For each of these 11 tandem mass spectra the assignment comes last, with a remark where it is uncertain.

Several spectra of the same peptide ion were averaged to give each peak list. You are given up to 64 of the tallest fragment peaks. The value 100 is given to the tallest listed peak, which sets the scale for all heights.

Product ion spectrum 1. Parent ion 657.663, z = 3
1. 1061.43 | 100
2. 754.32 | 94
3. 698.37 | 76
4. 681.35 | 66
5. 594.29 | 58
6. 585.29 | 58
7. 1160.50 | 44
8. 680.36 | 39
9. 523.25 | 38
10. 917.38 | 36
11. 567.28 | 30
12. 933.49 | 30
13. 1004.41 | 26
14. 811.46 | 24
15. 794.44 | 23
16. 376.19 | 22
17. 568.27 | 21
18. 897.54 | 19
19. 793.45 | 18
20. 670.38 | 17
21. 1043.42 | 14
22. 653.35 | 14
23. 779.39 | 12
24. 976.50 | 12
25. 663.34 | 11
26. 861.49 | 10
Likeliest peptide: QTIAGNILVGSYC[Carbamidomethyl]AFSNR
Conf.: 0.99
Molecular formula: C85H135N25O27S
Theoretical neutral mass: 1969.9680 Da
Interpreted peaks: 376.19 y3 | 523.25 y4 | 594.29 y5 | 754.32 y6 | 917.38 y7 | 1004.41 y8 | 1061.43 y9 | 1160.50 y10 | 585.29 b6 | 698.37 b7 | 811.46 b8 | 1043.42 y9-18 | 567.28 b6-18 | 568.27 b6-17 | 680.36 b7-18 | 681.35 b7-17 | 793.45 b8-18 | 670.38 a7

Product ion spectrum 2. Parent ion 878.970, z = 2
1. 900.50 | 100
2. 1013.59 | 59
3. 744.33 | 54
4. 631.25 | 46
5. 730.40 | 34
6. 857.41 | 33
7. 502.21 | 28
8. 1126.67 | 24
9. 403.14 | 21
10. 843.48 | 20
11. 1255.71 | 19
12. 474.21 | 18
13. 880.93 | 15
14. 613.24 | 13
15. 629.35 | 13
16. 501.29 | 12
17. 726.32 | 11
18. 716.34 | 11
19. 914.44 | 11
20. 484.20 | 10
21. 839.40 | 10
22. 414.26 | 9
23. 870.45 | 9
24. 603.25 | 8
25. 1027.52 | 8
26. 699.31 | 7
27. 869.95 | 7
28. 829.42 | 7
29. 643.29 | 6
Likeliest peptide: TGEDVEILGLTQSGPLK
Conf.: 0.99
Molecular formula: C76H129N19O28
Theoretical neutral mass: 1755.9254 Da
Interpreted peaks: 414.26 y4 | 501.29 y5 | 629.35 y6 | 730.40 y7 | 843.48 y8 | 900.50 y9 | 1013.59 y10 | 1126.67 y11 | 1255.71 y12 | 403.14 b4 | 502.21 b5 | 631.25 b6 | 744.33 b7 | 857.41 b8 | 914.44 b9 | 1027.52 b10 | 484.20 b5-18 | 613.24 b6-18 | 726.32 b7-18 | 839.40 b8-18 | 474.21 a5 | 603.25 a6 | 716.34 a7 | 829.42 a8 | 869.95 prec-18^2 | 870.45 prec-17^2

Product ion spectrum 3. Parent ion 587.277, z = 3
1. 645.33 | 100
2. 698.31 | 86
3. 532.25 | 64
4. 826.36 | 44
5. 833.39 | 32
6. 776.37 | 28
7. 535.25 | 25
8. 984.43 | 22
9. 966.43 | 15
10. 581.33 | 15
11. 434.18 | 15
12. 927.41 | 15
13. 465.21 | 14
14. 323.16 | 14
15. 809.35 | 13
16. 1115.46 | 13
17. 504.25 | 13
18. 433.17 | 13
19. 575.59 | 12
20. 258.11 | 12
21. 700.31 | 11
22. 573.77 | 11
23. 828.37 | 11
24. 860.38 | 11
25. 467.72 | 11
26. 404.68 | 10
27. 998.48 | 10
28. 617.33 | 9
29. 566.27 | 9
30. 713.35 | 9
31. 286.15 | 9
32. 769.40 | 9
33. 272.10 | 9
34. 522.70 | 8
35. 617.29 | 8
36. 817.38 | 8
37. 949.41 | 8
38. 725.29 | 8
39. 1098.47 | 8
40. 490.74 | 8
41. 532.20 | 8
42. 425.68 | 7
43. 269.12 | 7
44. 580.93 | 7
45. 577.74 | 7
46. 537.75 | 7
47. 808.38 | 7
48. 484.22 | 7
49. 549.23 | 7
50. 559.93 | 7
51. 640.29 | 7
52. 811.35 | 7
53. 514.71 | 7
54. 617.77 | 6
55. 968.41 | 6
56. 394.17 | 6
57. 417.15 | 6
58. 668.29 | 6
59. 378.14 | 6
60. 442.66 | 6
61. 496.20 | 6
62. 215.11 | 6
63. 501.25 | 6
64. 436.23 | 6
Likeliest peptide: REM[Oxidation]VIMGTQYAGEMK
Conf.: 0.99
Molecular formula: C73H122N20O24S3
Theoretical neutral mass: 1758.8103 Da
Source protein: Phosphoenolpyruvate carboxykinase (ATP) (Q9SLZ0)
Interpreted peaks: 535.25 y5 | 698.31 y6 | 826.36 y7 | 927.41 y8 | 984.43 y9 | 1115.46 y10 | 286.15 b2 | 433.17 b3 | 532.25 b4 | 645.33 b5 | 323.16 b5^2 | 776.37 b6 | 833.39 b7 | 467.72 b8^2 | 809.35 y7-17 | 404.68 y7-18^2 | 966.43 y9-18 | 549.23 y10-18^2 | 269.12 b2-17 | 581.33 b5-64 | 769.40 b7-64 | 640.29 b11-17^2 | 668.29 b12-18^2 | 504.25 a4 | 617.33 a5 | 258.11 int. AGE

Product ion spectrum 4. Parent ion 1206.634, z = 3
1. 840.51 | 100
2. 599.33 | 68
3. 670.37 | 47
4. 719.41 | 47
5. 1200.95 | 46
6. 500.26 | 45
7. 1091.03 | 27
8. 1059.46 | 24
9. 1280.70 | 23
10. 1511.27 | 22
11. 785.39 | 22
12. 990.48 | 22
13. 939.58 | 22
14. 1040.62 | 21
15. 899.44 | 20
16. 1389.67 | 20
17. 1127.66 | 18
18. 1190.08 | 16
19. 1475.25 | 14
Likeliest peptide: SLVEAVADNC[Carbamidomethyl]PEAFIHIISNPVNSTVPIAAEVLK
Conf.: 0.90
Molecular formula: C161H261N41O51S
Theoretical neutral mass: 3616.8811 Da
Interpreted peaks: 840.51 y8 | 939.58 y9 | 1040.62 y10 | 1127.66 y11 | 719.41 y14^2 | 500.26 b5 | 599.33 b6 | 670.37 b7 | 785.39 b8 | 899.44 b9 | 1059.46 b10 | 990.48 b18^2 | 1091.03 b20^2 | 1389.67 b26^2 | 1200.95 prec-17^3

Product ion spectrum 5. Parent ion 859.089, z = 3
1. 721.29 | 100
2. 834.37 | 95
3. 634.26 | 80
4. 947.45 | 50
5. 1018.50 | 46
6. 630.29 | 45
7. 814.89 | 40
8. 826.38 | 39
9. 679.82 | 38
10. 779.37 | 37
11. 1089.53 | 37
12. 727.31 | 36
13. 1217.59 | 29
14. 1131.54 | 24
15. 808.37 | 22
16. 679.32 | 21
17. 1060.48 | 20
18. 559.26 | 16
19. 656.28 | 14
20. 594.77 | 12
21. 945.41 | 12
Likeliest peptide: SINPDEAVAYGAAVQAAILSGEGN[Deamidated]EK
Conf.: 0.90
Molecular formula: C110H175N29O42
Theoretical neutral mass: 2574.2449 Da
Interpreted peaks: 634.26 y6 | 721.29 y7 | 834.37 y8 | 947.45 y9 | 1018.50 y10 | 1089.53 y11 | 1217.59 y12 | 656.28 b6 | 727.31 b7 | 826.38 b8 | 1060.48 b10 | 808.37 b8-18

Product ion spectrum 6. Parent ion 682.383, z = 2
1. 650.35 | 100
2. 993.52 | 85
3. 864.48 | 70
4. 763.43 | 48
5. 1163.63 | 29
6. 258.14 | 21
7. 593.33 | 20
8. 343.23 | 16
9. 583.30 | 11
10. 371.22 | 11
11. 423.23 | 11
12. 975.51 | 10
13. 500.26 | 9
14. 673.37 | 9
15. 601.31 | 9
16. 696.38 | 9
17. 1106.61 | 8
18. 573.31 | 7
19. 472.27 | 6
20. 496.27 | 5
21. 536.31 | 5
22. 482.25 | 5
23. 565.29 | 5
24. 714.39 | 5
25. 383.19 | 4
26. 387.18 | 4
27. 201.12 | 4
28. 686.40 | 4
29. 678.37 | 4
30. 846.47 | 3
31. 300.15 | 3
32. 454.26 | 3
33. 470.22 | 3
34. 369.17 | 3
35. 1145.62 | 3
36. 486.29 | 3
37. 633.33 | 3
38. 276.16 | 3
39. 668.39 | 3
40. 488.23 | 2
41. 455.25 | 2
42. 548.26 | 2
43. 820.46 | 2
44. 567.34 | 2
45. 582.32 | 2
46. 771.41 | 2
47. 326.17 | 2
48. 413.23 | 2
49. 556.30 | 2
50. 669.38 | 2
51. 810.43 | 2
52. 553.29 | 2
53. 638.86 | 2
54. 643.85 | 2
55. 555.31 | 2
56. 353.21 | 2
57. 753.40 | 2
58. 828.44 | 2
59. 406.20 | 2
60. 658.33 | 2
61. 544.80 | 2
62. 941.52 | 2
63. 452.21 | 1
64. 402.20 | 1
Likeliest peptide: SLGIETLGGIFTR
Conf.: 0.99
Molecular formula: C61H102N16O19
Theoretical neutral mass: 1362.7507 Da
Interpreted peaks: 276.16 y2 | 423.23 y3 | 536.31 y4 | 593.33 y5 | 650.35 y6 | 763.43 y7 | 864.48 y8 | 993.52 y9 | 1106.61 y10 | 1163.63 y11 | 582.32 y11^2 | 638.86 y12^2 | 201.12 b2 | 258.14 b3 | 371.22 b4 | 500.26 b5 | 601.31 b6 | 714.39 b7 | 771.41 b8 | 828.44 b9 | 941.52 b10 | 406.20 y3-17 | 633.33 y6-17 | 846.47 y8-18 | 975.51 y9-18 | 544.80 y10-18^2 | 1145.62 y11-18 | 573.31 y11-18^2 | 353.21 b4-18 | 482.25 b5-18 | 583.30 b6-18 | 696.38 b7-18 | 753.40 b8-18 | 810.43 b9-18 | 343.23 a4 | 472.27 a5 | 686.40 a7 | 673.37 prec-18^2 | 300.15 int. GIE | 413.23 int. LGIE

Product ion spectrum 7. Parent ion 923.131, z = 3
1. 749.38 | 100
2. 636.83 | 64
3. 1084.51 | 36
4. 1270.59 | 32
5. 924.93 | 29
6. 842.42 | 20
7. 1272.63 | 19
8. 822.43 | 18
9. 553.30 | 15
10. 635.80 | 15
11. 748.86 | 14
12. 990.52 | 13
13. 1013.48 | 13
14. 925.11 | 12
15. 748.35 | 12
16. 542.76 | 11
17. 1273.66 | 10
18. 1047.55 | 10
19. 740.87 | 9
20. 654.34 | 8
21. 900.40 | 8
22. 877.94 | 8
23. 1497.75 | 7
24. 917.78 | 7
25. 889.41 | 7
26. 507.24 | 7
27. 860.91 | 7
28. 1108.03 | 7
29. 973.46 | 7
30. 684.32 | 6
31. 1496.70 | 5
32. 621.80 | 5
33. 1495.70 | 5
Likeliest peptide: SSHTSTADLLAWPQPQGPAPATPSPPR
Conf.: 0.90
Molecular formula: C122H187N35O39
Theoretical neutral mass: 2766.3725 Da
Interpreted peaks: 553.30 y5 | 654.34 y6 | 822.43 y8 | 990.52 y10 | 1047.55 y11 | 636.83 y13^2 | 1497.75 y15 | 749.38 y15^2 | 842.42 y16^2 | 877.94 y17^2 | 900.40 b9 | 1013.48 b10 | 507.24 b10^2 | 1084.51 b11 | 542.76 b11^2 | 1270.59 b12 | 635.80 b12^2 | 684.32 b13^2 | 1495.70 b14 | 748.35 b14^2 | 860.91 b16^2 | 889.41 b17^2 | 973.46 b19^2 | 1108.03 b22^2 | 740.87 y15-17^2 | 748.86 b14^2 isotope | 1496.70 b14 isotope

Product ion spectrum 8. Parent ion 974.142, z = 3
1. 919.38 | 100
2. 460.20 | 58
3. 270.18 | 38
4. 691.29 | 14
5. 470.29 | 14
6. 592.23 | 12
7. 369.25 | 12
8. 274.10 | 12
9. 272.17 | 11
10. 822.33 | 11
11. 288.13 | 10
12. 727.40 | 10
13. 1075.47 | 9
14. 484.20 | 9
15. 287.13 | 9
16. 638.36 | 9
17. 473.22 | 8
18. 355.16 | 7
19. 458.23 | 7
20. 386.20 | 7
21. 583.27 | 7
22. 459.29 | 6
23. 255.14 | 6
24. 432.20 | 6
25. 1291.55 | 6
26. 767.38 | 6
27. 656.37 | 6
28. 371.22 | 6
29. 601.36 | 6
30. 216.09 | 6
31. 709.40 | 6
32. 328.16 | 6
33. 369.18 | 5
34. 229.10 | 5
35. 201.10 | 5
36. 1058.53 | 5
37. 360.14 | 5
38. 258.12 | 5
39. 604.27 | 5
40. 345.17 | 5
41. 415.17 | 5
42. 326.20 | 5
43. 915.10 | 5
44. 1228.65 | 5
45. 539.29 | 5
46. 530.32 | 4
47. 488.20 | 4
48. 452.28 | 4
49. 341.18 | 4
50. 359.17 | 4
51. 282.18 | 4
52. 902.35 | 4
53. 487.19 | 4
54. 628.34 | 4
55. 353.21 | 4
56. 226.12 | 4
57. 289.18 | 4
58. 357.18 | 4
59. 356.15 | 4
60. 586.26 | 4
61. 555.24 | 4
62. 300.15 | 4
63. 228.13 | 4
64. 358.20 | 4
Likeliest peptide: SGAAVSMPGMM[Oxidation]DTVLN[Deamidated]LGLNDEVAAGLAAK
Conf.: 0.45
Runners-up: SGAAVSMPGM[Oxidation]MDTVLN[Deamidated]LGLNDEVAAGLAAK (prob. 0.45)
Source protein: Pyruvate, phosphate dikinase 1, chloroplastic (PPDK1, P11155)
Interpreted peaks, taking the likeliest candidate: 289.18 y3 | 459.29 y5 | 530.32 y6 | 601.36 y7 | 1058.53 y11 | 1228.65 y13 | 216.09 b3 | 287.13 b4 | 386.20 b5 | 473.22 b6 | 604.27 b7 | 586.26 b7-18 | 358.20 a5

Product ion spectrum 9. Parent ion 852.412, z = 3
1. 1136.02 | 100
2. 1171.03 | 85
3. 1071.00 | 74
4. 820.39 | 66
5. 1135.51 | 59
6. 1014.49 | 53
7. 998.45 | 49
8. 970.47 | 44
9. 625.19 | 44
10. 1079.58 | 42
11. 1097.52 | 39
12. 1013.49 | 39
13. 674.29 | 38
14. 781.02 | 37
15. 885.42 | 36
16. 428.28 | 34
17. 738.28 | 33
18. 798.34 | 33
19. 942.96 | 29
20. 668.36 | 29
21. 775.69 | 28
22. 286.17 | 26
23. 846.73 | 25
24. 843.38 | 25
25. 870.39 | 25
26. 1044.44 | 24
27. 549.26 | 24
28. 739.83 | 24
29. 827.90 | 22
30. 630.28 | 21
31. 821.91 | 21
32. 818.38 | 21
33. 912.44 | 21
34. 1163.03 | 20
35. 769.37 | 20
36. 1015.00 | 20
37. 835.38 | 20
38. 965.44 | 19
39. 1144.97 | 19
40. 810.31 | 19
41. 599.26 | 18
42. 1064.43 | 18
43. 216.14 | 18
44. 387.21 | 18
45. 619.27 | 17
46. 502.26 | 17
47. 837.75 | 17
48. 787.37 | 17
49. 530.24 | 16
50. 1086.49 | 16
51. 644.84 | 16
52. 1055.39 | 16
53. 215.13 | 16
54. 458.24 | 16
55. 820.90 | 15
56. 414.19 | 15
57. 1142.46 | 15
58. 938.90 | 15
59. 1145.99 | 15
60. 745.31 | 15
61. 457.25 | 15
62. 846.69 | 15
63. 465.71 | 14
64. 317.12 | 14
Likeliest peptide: TLAEN[Deamidated]SGLDTQDVIVSLQNEHDR
Conf.: 0.55
Runners-up: TLAENSGLDTQ[Deamidated]DVIVSLQNEHDR (prob. 0.35)
Interpreted peaks, taking the likeliest candidate: 798.34 y6 | 998.45 y8 | 1097.52 y9 | 549.26 y9^2 | 1013.49 y18^2 | 1071.00 y19^2 | 1135.51 y20^2 | 1171.03 y21^2 | 781.02 y21^3 | 215.13 b2 | 286.17 b3 | 530.24 b5 | 674.29 b7 | 787.37 b8 | 818.38 y14-18^2 | 599.26 b6-18 | 769.37 b8-18 | 846.73 prec-17^3 | 1136.02 y20^2 isotope

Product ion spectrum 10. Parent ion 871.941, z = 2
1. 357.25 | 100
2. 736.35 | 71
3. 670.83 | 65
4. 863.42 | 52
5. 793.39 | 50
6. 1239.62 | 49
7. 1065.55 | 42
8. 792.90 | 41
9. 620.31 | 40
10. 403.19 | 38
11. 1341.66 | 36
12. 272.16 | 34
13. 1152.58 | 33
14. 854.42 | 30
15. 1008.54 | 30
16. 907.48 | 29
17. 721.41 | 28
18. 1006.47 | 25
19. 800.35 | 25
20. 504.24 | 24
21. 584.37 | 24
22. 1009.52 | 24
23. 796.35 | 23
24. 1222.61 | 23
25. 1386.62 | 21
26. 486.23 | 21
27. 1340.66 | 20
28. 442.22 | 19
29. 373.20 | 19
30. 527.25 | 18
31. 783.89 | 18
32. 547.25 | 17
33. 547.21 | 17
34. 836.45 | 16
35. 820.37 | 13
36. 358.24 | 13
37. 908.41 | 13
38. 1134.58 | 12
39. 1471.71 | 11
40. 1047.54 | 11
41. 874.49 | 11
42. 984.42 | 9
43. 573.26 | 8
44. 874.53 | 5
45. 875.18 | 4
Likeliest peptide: SAIMTSSGTADHAGVPIK
Conf.: 0.99
Molecular formula: C73H123N21O26S
Theoretical neutral mass: 1741.8669 Da
Interpreted peaks: 357.25 y3 | 584.37 y6 | 721.41 y7 | 836.45 y8 | 907.48 y9 | 1008.54 y10 | 1065.55 y11 | 1152.58 y12 | 1239.62 y13 | 620.31 y13^2 | 1340.66 y14 | 670.83 y14^2 | 1471.71 y15 | 736.35 y15^2 | 792.90 y16^2 | 272.16 b3 | 403.19 b4 | 504.24 b5 | 1386.62 b15 | 1047.54 y11-18 | 1134.58 y12-18 | 1222.61 y13-17 | 783.89 y16-18^2 | 486.23 b5-18 | 573.26 b6-18 | 863.42 prec-17^2 | 793.39 y16^2 isotope

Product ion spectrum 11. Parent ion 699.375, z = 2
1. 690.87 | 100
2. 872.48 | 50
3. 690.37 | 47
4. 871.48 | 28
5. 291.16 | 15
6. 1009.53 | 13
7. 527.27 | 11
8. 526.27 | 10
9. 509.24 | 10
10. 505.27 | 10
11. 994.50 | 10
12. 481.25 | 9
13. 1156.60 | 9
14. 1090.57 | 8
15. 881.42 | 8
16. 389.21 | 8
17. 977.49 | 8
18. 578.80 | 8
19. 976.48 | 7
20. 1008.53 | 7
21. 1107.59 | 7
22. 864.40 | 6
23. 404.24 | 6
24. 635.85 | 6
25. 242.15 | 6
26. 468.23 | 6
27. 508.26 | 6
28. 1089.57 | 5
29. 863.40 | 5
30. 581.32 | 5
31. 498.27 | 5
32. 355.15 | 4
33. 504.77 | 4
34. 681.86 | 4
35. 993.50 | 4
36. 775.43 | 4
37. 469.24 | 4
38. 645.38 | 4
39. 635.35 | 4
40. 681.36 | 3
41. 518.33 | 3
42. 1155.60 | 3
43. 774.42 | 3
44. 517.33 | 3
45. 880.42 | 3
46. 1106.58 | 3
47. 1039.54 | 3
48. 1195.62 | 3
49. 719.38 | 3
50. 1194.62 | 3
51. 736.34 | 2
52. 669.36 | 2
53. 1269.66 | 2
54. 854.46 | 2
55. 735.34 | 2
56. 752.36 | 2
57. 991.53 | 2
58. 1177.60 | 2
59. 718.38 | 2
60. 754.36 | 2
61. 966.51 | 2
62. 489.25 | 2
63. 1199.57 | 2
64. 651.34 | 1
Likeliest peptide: QLFHPEQ[Deamidated]LISGK
Conf.: 0.99
Molecular formula: C64H100N16O19
Theoretical neutral mass: 1396.7351 Da
Interpreted peaks: 291.16 y3 | 404.24 y4 | 517.33 y5 | 775.43 y7 | 872.48 y8 | 1009.53 y9 | 505.27 y9^2 | 1156.60 y10 | 578.80 y10^2 | 1269.66 y11 | 635.35 y11^2 | 242.15 b2 | 389.21 b3 | 526.27 b4 | 752.36 b6 | 881.42 b7 | 994.50 b8 | 1107.59 b9 | 1194.62 b10 | 854.46 y8-18 | 991.53 y9-18 | 508.26 b4-18 | 509.24 b4-17 | 735.34 b6-17 | 863.40 b7-18 | 864.40 b7-17 | 976.48 b8-18 | 977.49 b8-17 | 489.25 b8-17^2 | 1089.57 b9-18 | 1090.57 b9-17 | 1177.60 b10-17 | 966.51 a8 | 690.37 prec-18^2 | 690.87 prec-17^2 | 1195.62 b10 isotope

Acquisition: The sample is from Zea mays. Dissociation method: CID.